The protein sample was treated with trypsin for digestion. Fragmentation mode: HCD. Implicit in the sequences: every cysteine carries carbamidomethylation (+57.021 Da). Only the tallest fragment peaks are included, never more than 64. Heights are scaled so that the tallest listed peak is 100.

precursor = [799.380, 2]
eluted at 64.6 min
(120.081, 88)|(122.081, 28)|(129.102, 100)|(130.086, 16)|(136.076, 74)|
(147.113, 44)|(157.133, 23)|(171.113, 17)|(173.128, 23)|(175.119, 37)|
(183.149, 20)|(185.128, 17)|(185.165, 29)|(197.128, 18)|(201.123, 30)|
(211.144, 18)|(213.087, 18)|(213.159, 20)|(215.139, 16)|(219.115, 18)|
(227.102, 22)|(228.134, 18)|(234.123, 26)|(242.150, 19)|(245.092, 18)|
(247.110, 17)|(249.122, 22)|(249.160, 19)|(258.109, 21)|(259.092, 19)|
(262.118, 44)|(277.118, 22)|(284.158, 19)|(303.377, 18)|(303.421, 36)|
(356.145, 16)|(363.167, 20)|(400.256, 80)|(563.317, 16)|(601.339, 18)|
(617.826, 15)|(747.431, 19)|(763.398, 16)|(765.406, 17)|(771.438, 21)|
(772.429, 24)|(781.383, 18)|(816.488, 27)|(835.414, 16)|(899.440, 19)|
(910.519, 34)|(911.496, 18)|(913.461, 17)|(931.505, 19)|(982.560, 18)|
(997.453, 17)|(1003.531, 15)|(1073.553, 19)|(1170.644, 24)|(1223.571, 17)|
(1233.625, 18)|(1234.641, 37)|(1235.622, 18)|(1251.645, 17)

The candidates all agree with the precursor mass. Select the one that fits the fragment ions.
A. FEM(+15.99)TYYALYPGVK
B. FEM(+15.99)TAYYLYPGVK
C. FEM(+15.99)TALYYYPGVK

A - FEM(+15.99)TYYALYPGVK.

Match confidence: 90%
Peak labels:
m/z 120.081: immonium F
m/z 129.102: y1-H2O
m/z 130.086: y1-NH3
m/z 136.076: immonium Y
m/z 147.113: y1
m/z 249.122: a2
m/z 277.118: b2
m/z 400.256: y4
m/z 563.317: y5
m/z 747.431: y7
m/z 910.519: y8
m/z 1073.553: y9